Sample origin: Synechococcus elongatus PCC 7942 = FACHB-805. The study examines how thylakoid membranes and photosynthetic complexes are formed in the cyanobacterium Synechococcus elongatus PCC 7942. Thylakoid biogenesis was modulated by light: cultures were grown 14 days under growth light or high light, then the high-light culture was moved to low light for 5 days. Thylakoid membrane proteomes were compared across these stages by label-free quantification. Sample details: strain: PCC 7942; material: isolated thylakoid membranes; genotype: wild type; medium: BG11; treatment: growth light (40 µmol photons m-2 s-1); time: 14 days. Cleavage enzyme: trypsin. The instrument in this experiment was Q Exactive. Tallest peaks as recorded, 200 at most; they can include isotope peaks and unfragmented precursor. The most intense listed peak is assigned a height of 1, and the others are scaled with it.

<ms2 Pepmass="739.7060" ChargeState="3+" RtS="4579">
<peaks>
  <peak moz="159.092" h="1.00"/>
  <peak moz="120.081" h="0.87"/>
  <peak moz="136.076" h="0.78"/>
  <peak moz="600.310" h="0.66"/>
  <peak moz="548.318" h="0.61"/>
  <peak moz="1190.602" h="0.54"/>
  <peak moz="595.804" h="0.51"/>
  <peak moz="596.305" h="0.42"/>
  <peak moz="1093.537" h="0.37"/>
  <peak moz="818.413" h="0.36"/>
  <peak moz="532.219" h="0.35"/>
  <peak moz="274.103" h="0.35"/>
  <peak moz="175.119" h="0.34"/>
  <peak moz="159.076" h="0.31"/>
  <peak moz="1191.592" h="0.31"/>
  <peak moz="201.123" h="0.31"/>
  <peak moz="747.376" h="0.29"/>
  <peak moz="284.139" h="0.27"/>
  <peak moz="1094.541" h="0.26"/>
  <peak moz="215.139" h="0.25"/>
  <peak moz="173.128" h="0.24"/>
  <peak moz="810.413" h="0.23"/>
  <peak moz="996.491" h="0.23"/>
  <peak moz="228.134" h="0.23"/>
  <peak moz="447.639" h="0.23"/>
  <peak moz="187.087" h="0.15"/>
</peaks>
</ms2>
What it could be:
#1 SADINLENVAPPWFDYPLR | 0.90
Molecular formula: C103H149N25O30
Calculated monoisotopic mass: 2216.0902 Da
Bonds covered: 8 of 18
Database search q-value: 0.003
Source protein: Thioesterase domain-containing protein (Synpcc7942_0701, Q31QD6)
Position in protein: 2-20
Organism: Synechococcus elongatus
Explained peaks: 175.119 is y1, 548.318 is y4, 810.413 is y6, 996.491 is y7, 1093.537 is y8, 1190.602 is y9, 595.804 is y9 2+, 159.076 is b2, 274.103 is b3, 228.134 is int(IN), 284.139 is int(PW), 120.081 is immonium F, 136.076 is immonium Y, 159.092 is immonium W, 596.305 is y9 2+ M+1, 1094.541 is y8 M+1